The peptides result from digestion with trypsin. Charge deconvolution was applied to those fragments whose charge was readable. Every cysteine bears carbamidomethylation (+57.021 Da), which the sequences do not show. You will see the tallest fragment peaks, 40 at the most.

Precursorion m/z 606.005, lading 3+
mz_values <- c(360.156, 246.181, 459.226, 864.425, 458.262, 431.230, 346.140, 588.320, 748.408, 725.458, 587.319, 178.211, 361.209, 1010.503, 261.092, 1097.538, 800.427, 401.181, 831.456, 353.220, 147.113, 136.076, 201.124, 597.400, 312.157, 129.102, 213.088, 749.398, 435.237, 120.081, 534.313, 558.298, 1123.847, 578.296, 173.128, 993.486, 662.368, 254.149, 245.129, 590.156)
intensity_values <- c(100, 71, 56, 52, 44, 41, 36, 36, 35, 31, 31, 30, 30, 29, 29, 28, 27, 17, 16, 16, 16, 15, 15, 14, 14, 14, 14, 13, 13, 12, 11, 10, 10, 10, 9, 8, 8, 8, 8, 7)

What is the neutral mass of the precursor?
That works out to 1814.993 Da: (m/z − 1.00728) × 3.

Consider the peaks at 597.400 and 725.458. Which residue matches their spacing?
That is a gap of 128.058, so it matches glutamine (Q) (residue mass 128.059).

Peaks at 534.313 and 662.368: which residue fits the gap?
The gap equals 128.055 and corresponds to glutamine (Q), which has a residue mass of 128.059.

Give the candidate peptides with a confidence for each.
KIELLQVQDSQVM[Oxidation]IR, very strong, 99%

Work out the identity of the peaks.
b3-H2O: 353.22
y3: 435.24
y4: 534.31
b5: 597.40
y5: 662.37
b6: 725.46
y6: 749.40
y7-CH4SO: 800.43
y7: 864.43

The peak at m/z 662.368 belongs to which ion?
The m/z 662.368 peak is y5, meaning the last 5 residues (QVMIR), charge 1+.

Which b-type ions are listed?
b5 and b6.

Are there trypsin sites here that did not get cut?
1; cleavage was missed after K1.

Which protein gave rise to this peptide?
ER membrane protein complex subunit 3 (LOC118264349, A0A2H1VPR0, Spodoptera frugiperda), residues 41 to 55 (other genes whose proteins hold it: 1).